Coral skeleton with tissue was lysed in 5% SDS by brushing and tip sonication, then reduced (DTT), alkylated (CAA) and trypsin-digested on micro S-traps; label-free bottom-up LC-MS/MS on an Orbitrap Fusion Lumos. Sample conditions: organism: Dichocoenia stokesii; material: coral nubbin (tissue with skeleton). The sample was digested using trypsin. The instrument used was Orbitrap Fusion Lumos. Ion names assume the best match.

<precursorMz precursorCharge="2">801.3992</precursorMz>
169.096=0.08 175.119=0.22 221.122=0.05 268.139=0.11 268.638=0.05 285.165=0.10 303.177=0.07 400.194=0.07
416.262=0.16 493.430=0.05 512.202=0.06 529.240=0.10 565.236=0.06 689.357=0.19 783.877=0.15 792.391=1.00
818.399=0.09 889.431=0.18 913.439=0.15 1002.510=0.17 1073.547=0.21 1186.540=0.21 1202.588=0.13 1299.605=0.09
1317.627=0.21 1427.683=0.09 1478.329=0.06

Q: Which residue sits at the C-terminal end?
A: R, that is, arginine.

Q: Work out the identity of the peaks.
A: 175.119 y1; 303.177 y2; 416.262 y3; 689.357 y6; 818.399 y7; 889.431 y8; 1002.510 y9; 1073.547 y10; 1202.588 y11; 1317.627 y12; 285.165 b2; 400.194 b3; 529.240 b4; 913.439 b8; 1186.540 b11; 1299.605 b12; 1427.683 b13; 268.139 b2-NH3; 512.202 b4-NH3; 792.391 precursor-H2O 2+

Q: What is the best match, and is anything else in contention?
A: QRDEALAESGELQR
Probability correct: 0.99

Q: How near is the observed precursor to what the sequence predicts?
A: Error in ppm: +2.1 (calculated m/z 801.3975).

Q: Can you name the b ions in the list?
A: b2, b3, b4, b8, b11, b12 and b13.

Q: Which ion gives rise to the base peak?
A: Ion: precursor-H2O 2+. m/z: 792.391. Corresponds to the whole peptide after loss of water.